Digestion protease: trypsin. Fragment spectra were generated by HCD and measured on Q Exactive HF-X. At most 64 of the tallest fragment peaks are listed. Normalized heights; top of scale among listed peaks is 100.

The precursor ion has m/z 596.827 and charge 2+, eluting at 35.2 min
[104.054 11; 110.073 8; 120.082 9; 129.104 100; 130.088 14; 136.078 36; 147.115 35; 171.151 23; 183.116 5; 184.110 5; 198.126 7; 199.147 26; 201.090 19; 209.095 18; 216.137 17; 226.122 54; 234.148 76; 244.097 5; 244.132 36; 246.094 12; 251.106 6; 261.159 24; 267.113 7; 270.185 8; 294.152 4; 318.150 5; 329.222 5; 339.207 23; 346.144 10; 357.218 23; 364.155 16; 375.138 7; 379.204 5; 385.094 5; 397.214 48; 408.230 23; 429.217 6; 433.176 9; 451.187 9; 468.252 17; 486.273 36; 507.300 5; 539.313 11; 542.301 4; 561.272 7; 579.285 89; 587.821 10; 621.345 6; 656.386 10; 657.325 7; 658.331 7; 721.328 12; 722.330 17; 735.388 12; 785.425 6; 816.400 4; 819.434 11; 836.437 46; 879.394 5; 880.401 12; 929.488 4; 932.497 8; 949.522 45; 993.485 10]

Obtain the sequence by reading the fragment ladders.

Neutral precursor mass: 1191.639 Da, from m/z 596.827 at charge 2+.

Here is the y series, read from the C-terminus and starting from water plus a proton (19.018):
y1 147.115: +128.097 = K
y2 261.159: +114.044 = N
y3 408.230: +147.071 = F
y4 507.300: +99.070 = V
y5 621.345: +114.045 = N
y6 735.388: +114.043 = N
y7 836.437: +101.049 = T
y8 949.522: +113.085 = L/I
Beyond the last y ion, up to the whole peptide (MH+): 243.12 = a gap (could be D + K, or R + S, in either order)

b ladder as read from the N-terminus, with a proton (1.007) as the base:
b2 244.132: +243.125 = a gap (could be D + K, or R + S, in either order)
b3 357.218: +113.086 = L/I
b(n) 785.425: +428.207 = a gap that this step does not resolve
b(n) 932.497: +147.072 = F
MH+ minus water minus the last b ion: 242.14 = a gap (could be E + L/I, or K + N, in either order)

So far the sequence reads <243.125>LTNNVFNK, with masses in place of the unread parts. Leu and Ile weigh the same, so both are written L.

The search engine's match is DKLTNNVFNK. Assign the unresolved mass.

243.125: DK, 243.122 by calculation
The whole peptide comes to 1191.625 Da, against 1191.639 measured.

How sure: almost certain, 99%
Explained peaks: 120.082 -> immonium F | 129.104 -> y1-H2O | 130.088 -> y1-NH3 | 147.115 -> y1 | 216.137 -> a2 | 226.122 -> b2-H2O | 244.132 -> b2 | 261.159 -> y2 | 329.222 -> a3 | 339.207 -> b3-H2O | 357.218 -> b3 | 408.230 -> y3 | 429.217 -> internal TNNV | 507.300 -> y4 | 539.313 -> y9(2+) | 587.821 -> prec-H2O(2+) | 621.345 -> y5 | 735.388 -> y6 | 785.425 -> b7 | 836.437 -> y7 | 932.497 -> b8 | 949.522 -> y8